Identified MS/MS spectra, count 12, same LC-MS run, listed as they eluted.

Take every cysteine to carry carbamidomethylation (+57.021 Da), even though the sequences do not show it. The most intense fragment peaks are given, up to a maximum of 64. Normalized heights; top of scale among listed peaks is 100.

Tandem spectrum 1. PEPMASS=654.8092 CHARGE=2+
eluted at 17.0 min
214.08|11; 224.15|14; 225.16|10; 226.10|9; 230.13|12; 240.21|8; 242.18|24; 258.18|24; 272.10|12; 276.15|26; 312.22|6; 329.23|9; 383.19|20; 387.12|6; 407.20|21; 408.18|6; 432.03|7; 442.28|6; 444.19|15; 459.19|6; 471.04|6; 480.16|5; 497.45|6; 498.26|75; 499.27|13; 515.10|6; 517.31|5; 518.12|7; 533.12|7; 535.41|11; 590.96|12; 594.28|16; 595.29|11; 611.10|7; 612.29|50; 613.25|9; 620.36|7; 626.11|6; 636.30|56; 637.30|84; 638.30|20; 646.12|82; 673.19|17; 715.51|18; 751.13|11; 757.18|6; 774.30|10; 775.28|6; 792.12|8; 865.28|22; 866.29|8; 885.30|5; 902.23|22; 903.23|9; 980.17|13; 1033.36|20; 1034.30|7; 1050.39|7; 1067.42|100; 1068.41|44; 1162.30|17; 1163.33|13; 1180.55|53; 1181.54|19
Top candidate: KLSDNDTQMEK
Est. probability: 0.99
Runners-up: none
Explained intensity: 54%
Identified fragments:
* 276.15 = y(2)
* 407.20 = y(3)
* 636.30 = y(5)
* 865.28 = y(7)
* 1067.42 = y(9)
* 1180.55 = y(10)
* 590.96 = y(10)++
* 242.18 = b(2)
* 329.23 = b(3)
* 444.19 = b(4)
* 673.19 = b(6)
* 774.30 = b(7)
* 1033.36 = b(9)
* 258.18 = y(2)-H2O
* 518.12 = y(4)-NH3
* 1050.39 = y(9)-NH3
* 224.15 = b(2)-H2O
* 312.22 = b(3)-NH3
* 757.18 = b(7)-NH3
* 885.30 = b(8)-NH3
* 214.08 = a(2)
* 646.12 = parent-H2O++
* 408.18 = y(3) isotope
* 775.28 = b(7) isotope
* 866.29 = y(7) isotope
* 1034.30 = b(9) isotope
* 1068.41 = y(9) isotope
* 1181.54 = y(10) isotope

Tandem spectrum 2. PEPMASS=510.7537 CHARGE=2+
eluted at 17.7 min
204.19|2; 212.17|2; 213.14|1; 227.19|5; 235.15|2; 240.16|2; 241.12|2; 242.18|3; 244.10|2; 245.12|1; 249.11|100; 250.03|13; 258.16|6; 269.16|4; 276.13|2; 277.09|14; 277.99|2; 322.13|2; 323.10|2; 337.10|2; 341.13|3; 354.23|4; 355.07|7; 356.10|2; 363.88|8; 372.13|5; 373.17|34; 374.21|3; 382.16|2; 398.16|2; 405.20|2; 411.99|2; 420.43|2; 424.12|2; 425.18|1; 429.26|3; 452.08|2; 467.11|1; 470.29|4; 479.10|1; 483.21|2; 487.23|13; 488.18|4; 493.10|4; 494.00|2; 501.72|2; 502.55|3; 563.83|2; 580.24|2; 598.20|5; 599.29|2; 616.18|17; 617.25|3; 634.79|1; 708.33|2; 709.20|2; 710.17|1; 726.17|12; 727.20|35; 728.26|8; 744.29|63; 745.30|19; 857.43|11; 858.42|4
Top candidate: YIQENPEK
Est. probability: 0.99
Runners-up: none
Explained intensity: 70%
Identified fragments:
* 276.13 = y(2)
* 373.17 = y(3)
* 487.23 = y(4)
* 616.18 = y(5)
* 744.29 = y(6)
* 857.43 = y(7)
* 429.26 = y(7)++
* 277.09 = b(2)
* 405.20 = b(3)
* 258.16 = y(2)-H2O
* 355.07 = y(3)-H2O
* 598.20 = y(5)-H2O
* 363.88 = y(6)-H2O++
* 249.11 = a(2)
* 727.20 = b(6)-H2O or y(6)-NH3
* 374.21 = y(3) isotope
* 488.18 = y(4) isotope
* 617.25 = y(5) isotope
* 858.42 = y(7) isotope

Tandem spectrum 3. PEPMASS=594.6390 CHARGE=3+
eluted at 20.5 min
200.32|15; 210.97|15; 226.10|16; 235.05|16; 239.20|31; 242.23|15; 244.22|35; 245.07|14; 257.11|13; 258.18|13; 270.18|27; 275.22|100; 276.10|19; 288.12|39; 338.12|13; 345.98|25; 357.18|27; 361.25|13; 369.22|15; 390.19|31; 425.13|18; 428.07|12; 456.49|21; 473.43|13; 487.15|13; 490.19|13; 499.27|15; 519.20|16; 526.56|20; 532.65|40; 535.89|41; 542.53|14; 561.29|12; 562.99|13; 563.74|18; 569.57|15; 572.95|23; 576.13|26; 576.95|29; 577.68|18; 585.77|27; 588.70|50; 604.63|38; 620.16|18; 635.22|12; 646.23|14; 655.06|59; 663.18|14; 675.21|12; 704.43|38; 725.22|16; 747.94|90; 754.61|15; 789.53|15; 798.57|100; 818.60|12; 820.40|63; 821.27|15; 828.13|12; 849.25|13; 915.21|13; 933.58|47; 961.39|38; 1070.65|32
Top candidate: GETSVTHHISLTEDKK
Est. probability: 0.99
Runners-up: none
Explained intensity: 54%
Identified fragments:
* 275.22 = y(2)
* 390.19 = y(3)
* 519.20 = y(4)
* 820.40 = y(7)
* 933.58 = y(8)
* 1070.65 = y(9)
* 535.89 = y(9)++
* 604.63 = y(10)++
* 655.06 = y(11)++
* 704.43 = y(12)++
* 747.94 = y(13)++
* 499.27 = y(13)+++
* 798.57 = y(14)++
* 532.65 = y(14)+++
* 288.12 = b(3)
* 425.13 = b(8)++
* 754.61 = b(14)++
* 818.60 = b(15)++
* 258.18 = y(2)-NH3
* 572.95 = b(11)-H2O++
* 588.70 = parent-H2O+++
* 821.27 = y(7) isotope

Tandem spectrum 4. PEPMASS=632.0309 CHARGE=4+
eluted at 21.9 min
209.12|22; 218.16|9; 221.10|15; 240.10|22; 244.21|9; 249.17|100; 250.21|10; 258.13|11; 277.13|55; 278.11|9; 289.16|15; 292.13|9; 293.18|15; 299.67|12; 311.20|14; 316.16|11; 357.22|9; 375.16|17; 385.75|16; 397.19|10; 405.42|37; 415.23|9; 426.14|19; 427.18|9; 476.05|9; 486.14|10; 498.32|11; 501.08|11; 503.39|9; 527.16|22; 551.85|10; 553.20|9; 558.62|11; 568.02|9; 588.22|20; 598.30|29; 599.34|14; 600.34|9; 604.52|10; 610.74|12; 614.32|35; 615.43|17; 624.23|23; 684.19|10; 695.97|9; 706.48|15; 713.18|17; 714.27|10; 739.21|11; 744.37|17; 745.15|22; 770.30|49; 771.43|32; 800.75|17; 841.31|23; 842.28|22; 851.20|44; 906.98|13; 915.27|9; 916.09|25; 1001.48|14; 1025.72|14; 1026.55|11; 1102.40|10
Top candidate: FEQAGYETSTHATTCAGDATHAAK
Est. probability: 0.99
Runners-up: none
Explained intensity: 50%
Identified fragments:
* 218.16 = y(2)
* 289.16 = y(3)
* 426.14 = y(4)
* 527.16 = y(5)
* 598.30 = y(6)
* 713.18 = y(7)
* 357.22 = y(7)++
* 770.30 = y(8)
* 385.75 = y(8)++
* 841.31 = y(9)
* 1001.48 = y(10)
* 1102.40 = y(11)
* 551.85 = y(11)++
* 706.48 = y(14)++
* 851.20 = y(17)++
* 915.27 = y(18)++
* 610.74 = y(18)+++
* 1025.72 = y(20)++
* 684.19 = y(20)+++
* 277.13 = b(2)
* 476.05 = b(4)
* 249.17 = a(2)
* 599.34 = y(6) isotope
* 714.27 = y(7) isotope
* 771.43 = y(8) isotope

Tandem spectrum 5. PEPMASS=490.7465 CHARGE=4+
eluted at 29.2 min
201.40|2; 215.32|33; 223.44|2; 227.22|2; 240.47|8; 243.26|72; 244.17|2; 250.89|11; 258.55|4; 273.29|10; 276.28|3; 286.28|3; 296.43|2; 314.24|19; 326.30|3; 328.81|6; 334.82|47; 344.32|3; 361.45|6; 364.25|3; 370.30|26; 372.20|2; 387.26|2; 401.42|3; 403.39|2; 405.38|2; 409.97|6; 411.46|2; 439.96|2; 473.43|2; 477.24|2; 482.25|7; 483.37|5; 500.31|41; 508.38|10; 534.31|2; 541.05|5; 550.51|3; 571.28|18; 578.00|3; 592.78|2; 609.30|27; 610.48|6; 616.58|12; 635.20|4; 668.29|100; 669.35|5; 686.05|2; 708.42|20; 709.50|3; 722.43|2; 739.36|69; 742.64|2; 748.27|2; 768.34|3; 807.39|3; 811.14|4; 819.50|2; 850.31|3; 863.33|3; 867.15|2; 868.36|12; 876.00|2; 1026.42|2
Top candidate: LPEHLSEKYDLTEEEK
Est. probability: 0.90
Runners-up: none
Explained intensity: 5%
Identified fragments:
* 276.28 = y(2)
* 534.31 = y(4)
* 635.20 = y(5)
* 748.27 = y(6)
* 863.33 = y(7)
* 1026.42 = y(8)
* 686.05 = y(11)++
* 742.64 = y(12)++
* 811.14 = y(13)++
* 616.58 = y(15)+++

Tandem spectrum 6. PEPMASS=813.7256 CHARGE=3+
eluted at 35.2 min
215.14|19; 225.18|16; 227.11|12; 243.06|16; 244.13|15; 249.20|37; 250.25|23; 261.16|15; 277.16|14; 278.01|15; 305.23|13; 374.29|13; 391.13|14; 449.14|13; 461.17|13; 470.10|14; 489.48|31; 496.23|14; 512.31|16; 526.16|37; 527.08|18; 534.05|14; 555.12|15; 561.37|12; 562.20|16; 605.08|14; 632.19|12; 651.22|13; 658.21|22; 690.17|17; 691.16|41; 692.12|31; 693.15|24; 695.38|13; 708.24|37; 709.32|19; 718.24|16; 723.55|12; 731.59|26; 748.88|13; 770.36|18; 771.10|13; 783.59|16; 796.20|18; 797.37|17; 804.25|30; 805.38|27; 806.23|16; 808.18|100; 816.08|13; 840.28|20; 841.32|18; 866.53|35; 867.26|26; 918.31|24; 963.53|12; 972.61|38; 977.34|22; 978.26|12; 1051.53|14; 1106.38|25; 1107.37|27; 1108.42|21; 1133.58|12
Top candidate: LPERPDGREWPEHGGAEGFFR
Est. probability: 0.90
Runners-up: none
Explained intensity: 29%
Identified fragments:
* 526.16 = y(4)
* 840.28 = y(8)
* 977.34 = y(9)
* 489.48 = y(9)++
* 1106.38 = y(10)
* 695.38 = y(12)++
* 866.53 = y(15)++
* 972.61 = y(17)++
* 496.23 = b(4)
* 708.24 = b(6)
* 461.17 = b(8)++
* 691.16 = b(6)-NH3
* 527.08 = y(4) isotope
* 709.32 = b(6) isotope
* 978.26 = y(9) isotope

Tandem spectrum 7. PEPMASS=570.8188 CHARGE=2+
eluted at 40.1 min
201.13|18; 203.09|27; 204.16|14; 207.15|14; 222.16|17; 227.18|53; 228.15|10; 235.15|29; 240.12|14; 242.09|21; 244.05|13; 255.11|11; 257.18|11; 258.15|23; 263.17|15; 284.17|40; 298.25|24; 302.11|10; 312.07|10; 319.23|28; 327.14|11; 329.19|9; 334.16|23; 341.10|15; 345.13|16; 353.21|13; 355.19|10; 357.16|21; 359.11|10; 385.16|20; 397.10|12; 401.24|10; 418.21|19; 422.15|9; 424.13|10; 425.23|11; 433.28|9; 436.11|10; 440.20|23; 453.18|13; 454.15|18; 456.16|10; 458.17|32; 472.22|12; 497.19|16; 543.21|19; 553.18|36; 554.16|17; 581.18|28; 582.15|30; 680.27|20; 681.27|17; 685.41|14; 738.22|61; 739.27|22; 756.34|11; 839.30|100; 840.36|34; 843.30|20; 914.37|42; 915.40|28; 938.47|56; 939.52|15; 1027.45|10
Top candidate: LLAYVYVDGK
Est. probability: 0.99
Runners-up: none
Explained intensity: 24%
Identified fragments:
* 319.23 = y(3)
* 418.21 = y(4)
* 581.18 = y(5)
* 680.27 = y(6)
* 843.30 = y(7)
* 422.15 = y(7)++
* 914.37 = y(8)
* 458.17 = y(8)++
* 1027.45 = y(9)
* 227.18 = b(2)
* 298.25 = b(3)
* 433.28 = a(4)
* 915.40 = y(8) isotope

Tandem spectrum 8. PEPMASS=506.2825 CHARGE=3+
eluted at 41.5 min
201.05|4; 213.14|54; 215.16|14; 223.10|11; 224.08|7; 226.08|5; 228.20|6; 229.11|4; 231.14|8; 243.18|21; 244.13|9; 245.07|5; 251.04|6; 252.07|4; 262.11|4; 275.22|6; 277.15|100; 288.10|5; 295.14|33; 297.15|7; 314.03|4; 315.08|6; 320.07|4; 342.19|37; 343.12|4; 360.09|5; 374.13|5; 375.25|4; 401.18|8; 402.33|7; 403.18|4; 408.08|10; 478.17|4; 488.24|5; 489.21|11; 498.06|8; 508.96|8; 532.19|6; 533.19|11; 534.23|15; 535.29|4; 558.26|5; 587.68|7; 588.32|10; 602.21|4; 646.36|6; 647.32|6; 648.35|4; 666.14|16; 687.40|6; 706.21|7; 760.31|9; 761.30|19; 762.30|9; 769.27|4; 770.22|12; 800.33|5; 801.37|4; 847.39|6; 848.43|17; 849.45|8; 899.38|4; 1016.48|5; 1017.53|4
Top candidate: GEGVSASELEALVKK
Est. probability: 0.90
Runners-up: none
Explained intensity: 11%
Identified fragments:
* 275.22 = y(2)
* 374.13 = y(3)
* 558.26 = y(5)
* 687.40 = y(6)
* 1016.48 = y(9)
* 508.96 = y(9)++
* 666.14 = y(13)++
* 588.32 = b(7)
* 226.08 = b(3)-H2O
* 1017.53 = y(9) isotope

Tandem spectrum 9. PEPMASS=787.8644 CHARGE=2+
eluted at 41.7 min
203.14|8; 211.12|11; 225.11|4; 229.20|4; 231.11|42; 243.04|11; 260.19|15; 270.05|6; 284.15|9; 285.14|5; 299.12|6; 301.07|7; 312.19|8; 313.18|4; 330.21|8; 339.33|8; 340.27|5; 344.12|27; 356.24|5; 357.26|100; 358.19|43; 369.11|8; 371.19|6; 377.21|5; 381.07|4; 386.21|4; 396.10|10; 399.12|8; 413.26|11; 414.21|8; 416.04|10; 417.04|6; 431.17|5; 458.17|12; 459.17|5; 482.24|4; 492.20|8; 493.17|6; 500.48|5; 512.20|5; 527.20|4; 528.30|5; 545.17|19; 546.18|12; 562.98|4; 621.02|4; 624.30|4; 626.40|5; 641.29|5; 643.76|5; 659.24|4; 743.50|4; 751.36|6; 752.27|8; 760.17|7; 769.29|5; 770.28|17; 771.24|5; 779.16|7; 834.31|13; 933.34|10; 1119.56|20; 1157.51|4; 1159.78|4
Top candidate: YDHYVEFMTEIK
Est. probability: 0.90
Runners-up: none
Explained intensity: 7%
Identified fragments:
* 260.19 = y(2)
* 416.04 = b(3)
* 243.04 = y(2)-NH3
* 371.19 = y(3)-H2O
* 751.36 = y(6)-NH3

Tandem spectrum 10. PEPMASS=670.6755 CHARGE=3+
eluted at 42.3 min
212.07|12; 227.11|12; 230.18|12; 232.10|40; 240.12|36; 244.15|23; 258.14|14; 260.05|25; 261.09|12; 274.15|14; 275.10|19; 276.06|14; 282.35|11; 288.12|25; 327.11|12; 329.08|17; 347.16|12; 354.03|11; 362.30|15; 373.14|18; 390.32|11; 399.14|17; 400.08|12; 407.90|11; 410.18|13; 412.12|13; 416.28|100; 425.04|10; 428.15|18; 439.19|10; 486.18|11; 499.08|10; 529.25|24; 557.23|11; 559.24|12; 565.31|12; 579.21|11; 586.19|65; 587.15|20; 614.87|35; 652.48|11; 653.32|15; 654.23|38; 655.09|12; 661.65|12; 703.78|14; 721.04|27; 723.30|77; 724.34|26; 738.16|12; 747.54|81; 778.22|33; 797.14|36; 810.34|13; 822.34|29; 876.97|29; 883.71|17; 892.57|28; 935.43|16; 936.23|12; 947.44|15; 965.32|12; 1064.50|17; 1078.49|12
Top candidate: GSICVSVNEELVHGIPGSR
Est. probability: 0.99
Runners-up: none
Explained intensity: 49%
Identified fragments:
* 416.28 = y(4)
* 529.25 = y(5)
* 586.19 = y(6)
* 723.30 = y(7)
* 362.30 = y(7)++
* 822.34 = y(8)
* 935.43 = y(9)
* 1064.50 = y(10)
* 654.23 = y(12)++
* 747.54 = y(14)++
* 797.14 = y(15)++
* 876.97 = y(16)++
* 258.14 = b(3)
* 399.14 = y(4)-NH3
* 240.12 = b(3)-H2O
* 703.78 = y(13)++ or b(13)-H2O++
* 587.15 = y(6) isotope
* 724.34 = y(7) isotope
* 936.23 = y(9) isotope

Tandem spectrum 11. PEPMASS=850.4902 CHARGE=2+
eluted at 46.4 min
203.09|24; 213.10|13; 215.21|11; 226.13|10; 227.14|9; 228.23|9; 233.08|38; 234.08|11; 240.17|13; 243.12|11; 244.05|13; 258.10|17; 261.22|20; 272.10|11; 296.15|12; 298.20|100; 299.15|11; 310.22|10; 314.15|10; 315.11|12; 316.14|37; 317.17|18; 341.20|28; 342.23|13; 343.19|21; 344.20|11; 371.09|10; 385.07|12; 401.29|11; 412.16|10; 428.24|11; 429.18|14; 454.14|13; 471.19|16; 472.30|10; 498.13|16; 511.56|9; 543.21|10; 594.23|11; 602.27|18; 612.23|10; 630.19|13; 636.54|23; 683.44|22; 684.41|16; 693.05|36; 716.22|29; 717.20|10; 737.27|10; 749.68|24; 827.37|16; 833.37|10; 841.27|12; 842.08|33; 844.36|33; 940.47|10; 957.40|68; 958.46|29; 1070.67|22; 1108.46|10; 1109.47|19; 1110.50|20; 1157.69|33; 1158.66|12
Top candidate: TTLLNSILQNREGLK
Est. probability: 0.99
Runners-up: none
Explained intensity: 51%
Identified fragments:
* 716.22 = y(6)
* 844.36 = y(7)
* 957.40 = y(8)
* 1070.67 = y(9)
* 1157.69 = y(10)
* 636.54 = y(11)++
* 693.05 = y(12)++
* 749.68 = y(13)++
* 203.09 = b(2)
* 316.14 = b(3)
* 429.18 = b(4)
* 543.21 = b(5)
* 630.19 = b(6)
* 243.12 = y(2)-NH3
* 428.24 = y(4)-H2O
* 827.37 = y(7)-NH3
* 940.47 = y(8)-NH3
* 298.20 = b(3)-H2O
* 612.23 = b(6)-H2O
* 401.29 = a(4)
* 602.27 = y(5) or a(6)
* 717.20 = y(6) isotope
* 958.46 = y(8) isotope
* 1158.66 = y(10) isotope

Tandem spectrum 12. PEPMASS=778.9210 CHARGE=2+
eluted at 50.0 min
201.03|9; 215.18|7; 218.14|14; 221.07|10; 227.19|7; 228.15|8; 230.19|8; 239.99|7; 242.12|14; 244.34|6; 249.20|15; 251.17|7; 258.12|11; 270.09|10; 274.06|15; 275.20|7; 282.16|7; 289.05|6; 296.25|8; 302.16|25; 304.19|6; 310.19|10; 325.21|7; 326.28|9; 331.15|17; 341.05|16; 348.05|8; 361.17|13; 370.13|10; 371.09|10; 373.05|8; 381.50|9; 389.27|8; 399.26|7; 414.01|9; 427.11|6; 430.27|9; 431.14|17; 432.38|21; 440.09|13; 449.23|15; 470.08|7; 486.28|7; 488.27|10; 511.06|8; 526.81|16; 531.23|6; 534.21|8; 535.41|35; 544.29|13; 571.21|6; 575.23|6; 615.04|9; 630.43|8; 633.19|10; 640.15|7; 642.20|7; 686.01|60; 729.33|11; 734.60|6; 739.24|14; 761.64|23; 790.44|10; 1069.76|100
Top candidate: VSPGFPQDVAEVIAK
Est. probability: 0.99
Runners-up: none
Explained intensity: 36%
Identified fragments:
* 218.14 = y(2)
* 331.15 = y(3)
* 430.27 = y(4)
* 630.43 = y(6)
* 729.33 = y(7)
* 1069.76 = y(10)
* 535.41 = y(10)++
* 686.01 = y(13)++
* 341.05 = b(4)
* 488.27 = b(5)
* 201.03 = y(2)-NH3
* 470.08 = b(5)-H2O

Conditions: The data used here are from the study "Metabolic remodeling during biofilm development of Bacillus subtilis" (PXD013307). Species of origin: Bacillus subtilis subsp. subtilis NCIB 3610 = ATCC 6051 = DSM 10. Time-resolved study of metabolic remodeling during pellicle biofilm development in Bacillus subtilis, combining metabolomics, transcriptomics and proteomics. Biofilm cells were sampled at time points from 8 to 32 hours of growth; these runs are proteomic analyses of late biofilm time points. The sample: strain: NCIB 3610; material: pellicle biofilm cells; time: 32 h. The enzyme used for digestion was trypsin. Fragmentation = HCD. Expect fragment mass errors of up to 0.5 m/z.